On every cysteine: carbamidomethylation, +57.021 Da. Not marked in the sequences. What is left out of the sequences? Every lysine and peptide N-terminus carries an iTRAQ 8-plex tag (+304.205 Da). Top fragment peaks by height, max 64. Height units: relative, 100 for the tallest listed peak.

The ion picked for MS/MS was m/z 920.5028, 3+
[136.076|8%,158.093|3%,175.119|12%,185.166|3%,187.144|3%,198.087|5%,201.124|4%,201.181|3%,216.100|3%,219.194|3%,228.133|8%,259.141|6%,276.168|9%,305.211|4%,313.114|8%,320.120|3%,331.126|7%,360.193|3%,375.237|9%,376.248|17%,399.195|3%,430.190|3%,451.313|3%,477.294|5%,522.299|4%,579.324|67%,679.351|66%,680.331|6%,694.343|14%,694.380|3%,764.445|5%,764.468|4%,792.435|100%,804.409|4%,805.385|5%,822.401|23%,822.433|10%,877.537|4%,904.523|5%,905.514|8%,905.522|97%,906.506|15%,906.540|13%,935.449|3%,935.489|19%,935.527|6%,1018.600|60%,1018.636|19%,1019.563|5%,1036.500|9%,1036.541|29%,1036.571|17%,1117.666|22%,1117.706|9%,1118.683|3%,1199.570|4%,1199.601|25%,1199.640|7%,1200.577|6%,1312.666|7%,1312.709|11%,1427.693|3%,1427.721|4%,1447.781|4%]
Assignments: y_1 +R at 175.119 | y_2 +T at 276.168 | y_3 +V at 375.237 | y_4 +F at 522.299 | y_5 +G at 579.324 | y_6 +D at 694.343 | y_7 +Q at 822.401 | y_8 +L at 935.489 | y_9 +T at 1036.541 | y_10 +Y at 1199.601 | y_11 +L at 1312.709 | y_12 +D at 1427.721 | b_1 +A at 376.248 | b_2 +T at 477.294 | b_4 +SD at 679.351 | b_5 +L at 792.435 | b_6 +L at 905.522 | b_7 +L at 1018.600 | b_8 +V at 1117.666 | b_11 +QSD at 1447.781 | y_1-NH3 at 158.093 | y_2-NH3 at 259.141 | y_7-H2O at 804.409 | y_7-NH3 at 805.385 | a_5 at 764.445 | internal VT at 201.124 | internal VQ at 228.133 | internal DGF at 320.120 | internal VQSD at 430.190 | Y immonium at 136.076 | whole tag at 305.211
Sequence: ATSDLLLVQSDLYTLQDGFVTR
How sure: confident, 99%
Modified residues: only the fixed ones | Monoisotopic mass: 2758.4696 Da | Mass error: +6.2 ppm | Bonds covered: 19 of 21 | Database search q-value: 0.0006 | Observed mass: 2758.487 Da

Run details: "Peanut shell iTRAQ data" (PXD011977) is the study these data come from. The sample derives from Arachis hypogaea. Recorded for this sample: run type: fraction series; material: shell; extract: high-pH reversed-phase peptide fraction; itraq channels: mixed treatment conditions. The peptides come from proteins digested with trypsin. The mass spectrometer used for acquisition was TripleTOF 5600.